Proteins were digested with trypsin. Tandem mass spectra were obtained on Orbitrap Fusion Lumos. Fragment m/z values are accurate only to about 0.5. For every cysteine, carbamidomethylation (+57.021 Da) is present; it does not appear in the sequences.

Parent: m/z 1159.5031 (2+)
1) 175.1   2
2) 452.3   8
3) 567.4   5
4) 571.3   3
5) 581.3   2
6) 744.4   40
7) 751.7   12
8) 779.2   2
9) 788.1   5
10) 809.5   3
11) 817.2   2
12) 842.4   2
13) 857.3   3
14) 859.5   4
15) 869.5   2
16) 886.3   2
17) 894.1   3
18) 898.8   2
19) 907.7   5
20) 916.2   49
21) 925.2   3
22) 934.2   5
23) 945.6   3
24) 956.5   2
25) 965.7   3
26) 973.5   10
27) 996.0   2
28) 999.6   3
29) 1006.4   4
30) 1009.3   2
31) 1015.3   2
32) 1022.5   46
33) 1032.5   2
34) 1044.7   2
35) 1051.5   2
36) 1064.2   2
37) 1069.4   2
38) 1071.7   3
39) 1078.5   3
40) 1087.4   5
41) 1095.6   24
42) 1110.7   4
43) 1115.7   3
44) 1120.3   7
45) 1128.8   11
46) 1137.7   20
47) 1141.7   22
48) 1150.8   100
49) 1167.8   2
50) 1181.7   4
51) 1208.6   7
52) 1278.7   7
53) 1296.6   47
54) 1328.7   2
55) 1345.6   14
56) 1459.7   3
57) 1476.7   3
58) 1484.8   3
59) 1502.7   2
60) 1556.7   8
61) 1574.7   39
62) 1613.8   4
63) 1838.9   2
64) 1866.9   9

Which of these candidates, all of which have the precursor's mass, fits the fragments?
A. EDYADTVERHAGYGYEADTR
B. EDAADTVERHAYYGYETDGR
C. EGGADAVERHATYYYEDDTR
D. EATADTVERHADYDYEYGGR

D

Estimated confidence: high, 99%
Labelled peaks: 175.1 (y1) | 452.3 (y4) | 571.3 (b6-18) | 581.3 (y5) | 744.4 (y6) | 751.7 (y12^2) | 788.1 (b14^2) | 842.4 (y7-17) | 859.5 (y7) | 869.5 (b15^2) | 916.2 (y15^2) | 934.2 (b16^2) | 945.6 (a9) | 956.5 (b9-17) | 973.5 (b9) | 1022.5 (y8) | 1110.7 (b10) | 1137.7 (y9) | 1150.8 (precursor-18^2) | 1181.7 (b11) | 1208.6 (y10) | 1278.7 (b12-18) | 1296.6 (b12) | 1328.7 (y11-17) | 1345.6 (y11) | 1459.7 (b13) | 1484.8 (y12-17) | 1556.7 (b14-18) | 1574.7 (b14) | 1613.8 (y13-17) | 1866.9 (b16)